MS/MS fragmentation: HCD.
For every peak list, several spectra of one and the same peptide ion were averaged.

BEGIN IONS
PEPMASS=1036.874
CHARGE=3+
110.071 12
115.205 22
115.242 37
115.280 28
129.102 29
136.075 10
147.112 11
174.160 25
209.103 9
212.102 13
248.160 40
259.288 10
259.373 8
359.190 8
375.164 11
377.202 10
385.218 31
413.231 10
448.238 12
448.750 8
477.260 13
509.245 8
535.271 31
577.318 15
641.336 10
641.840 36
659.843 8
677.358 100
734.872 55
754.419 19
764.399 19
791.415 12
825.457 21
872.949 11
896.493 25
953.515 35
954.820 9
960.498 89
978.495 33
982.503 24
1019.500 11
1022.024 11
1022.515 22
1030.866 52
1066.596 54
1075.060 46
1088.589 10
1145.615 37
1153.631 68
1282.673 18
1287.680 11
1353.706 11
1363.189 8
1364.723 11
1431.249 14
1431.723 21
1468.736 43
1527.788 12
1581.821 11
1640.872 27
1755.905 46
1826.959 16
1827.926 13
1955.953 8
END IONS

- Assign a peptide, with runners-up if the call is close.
  RLDNAALAAGISPNYIN[Deamidated]AHGKPQSISAETK
How sure: confident

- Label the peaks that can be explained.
  147.112 y1 +K | 248.160 y2 +T | 377.202 y3 +E | 448.238 y4 +A | 535.271 y5 +S | 960.498 y9 | 1088.589 y10 +K | 1145.615 y11 +G | 1282.673 y12 +H | 641.840 y12++ | 1353.706 y13 +A | 677.358 y13++ | 1468.736 y14 +N[Deamidated] | 734.872 y14++ | 1581.821 y15 +I | 791.415 y15++ | 872.949 y16++ +Y | 978.495 y18++ +PN | 385.218 b3 +RLD | 641.336 b6 +NAA | 754.419 b7 +L | 825.457 b8 +A | 413.231 b8++ | 896.493 b9 +A | 448.750 b9++ | 953.515 b10 +G | 477.260 b10++ | 1066.596 b11 +I | 1153.631 b12 +S | 577.318 b12++ | 1364.723 b14 +PN | 1527.788 b15 +Y | 764.399 b15++ | 1640.872 b16 +I | 1755.905 b17 +N[Deamidated] | 982.503 b19++ +AH | 1075.060 b21++ +GK | 1287.680 b25++ | 129.102 y1-H2O | 359.190 y3-H2O | 1030.866 parent-H2O+++ | 209.103 int. AH | 212.102 int. PN | 375.164 int. PNY | 110.071 H immonium | 136.075 Y immonium

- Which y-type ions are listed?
  y1, y2, y3, y4, y5, y9, y10, y11, y12, y13, y14, y15, y16 and y18.

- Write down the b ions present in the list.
  b3, b6, b7, b8, b9, b10, b11, b12, b14, b15, b16, b17, b19, b21 and b25.

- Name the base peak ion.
  It is y13++ at m/z 677.358: the last 13 residues (AHGKPQSISAETK), charge 2+.

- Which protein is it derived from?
  4-alpha-glucanotransferase (malQ, P15977), residues 5 to 34.